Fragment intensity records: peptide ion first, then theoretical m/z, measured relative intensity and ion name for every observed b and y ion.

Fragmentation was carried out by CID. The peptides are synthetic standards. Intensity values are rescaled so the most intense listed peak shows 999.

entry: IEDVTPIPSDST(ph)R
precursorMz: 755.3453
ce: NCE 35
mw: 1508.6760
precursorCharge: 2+
mz_array: [243.1339, 358.1609, 428.1840, 443.1650, 457.2293, 527.2343, 558.2770, 576.7684, 634.2819, 645.2239, 655.3297, 698.8032, 742.2767, 768.4138, 855.3608, 952.4986, 1053.4612, 1067.5255, 1152.5297, 1267.5566]
intensity_array: [50, 170, 30, 30, 120, 50, 280, 20, 40, 30, 50, 60, 669, 190, 60, 999, 370, 20, 30, 60]
ion: ["b2", "b3", "y7++", "y3", "b4", "y9++", "b5", "y10++", "y11++", "y5", "b6", "y12++", "y6", "b7", "y7", "b9", "y9", "b10", "y10", "y11"]

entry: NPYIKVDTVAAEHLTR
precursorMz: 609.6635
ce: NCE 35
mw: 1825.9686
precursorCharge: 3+
mz_array: [263.6584, 358.2105, 375.1663, 389.2507, 399.2169, 448.7511, 488.2504, 499.2749, 526.3096, 556.7884, 616.3453, 655.3522, 670.3701, 726.3893, 776.4119, 797.4265, 808.4437, 997.5425]
intensity_array: [111, 222, 222, 222, 333, 111, 111, 777, 444, 333, 111, 333, 444, 999, 111, 777, 555, 111]
ion: ["y4++", "b6++", "b3", "y3", "y7++", "y8++", "b4", "y9++", "y4", "y10++", "b5", "y5", "y12++", "y6", "b14++", "y7", "y14++", "y9"]

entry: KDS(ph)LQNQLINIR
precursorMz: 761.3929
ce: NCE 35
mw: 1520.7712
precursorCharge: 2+
mz_array: [244.1292, 288.2030, 383.6602, 402.2459, 411.1275, 447.6895, 499.7907, 504.2315, 515.3300, 524.2116, 556.3328, 560.7736, 617.7950, 628.4141, 639.8319, 652.2702, 674.3370, 697.3454, 756.4727, 766.3131, 870.5156, 894.3717, 998.5742, 1007.4557, 1111.6582, 1120.5398, 1234.5828, 1278.6566, 1347.6667, 1393.6835]
intensity_array: [290, 190, 20, 999, 60, 10, 30, 20, 759, 20, 50, 20, 50, 709, 60, 190, 60, 140, 30, 20, 929, 220, 719, 240, 749, 450, 130, 450, 180, 110]
ion: ["b2", "y2", "b6++", "y3", "b3", "b7++", "y8++", "b8++", "y4", "b4", "y9++", "b9++", "b10++", "y5", "y10++", "b5", "b11++", "y11++", "y6", "b6", "y7", "b7", "y8", "b8", "y9", "b9", "b10", "y10", "b11", "y11"]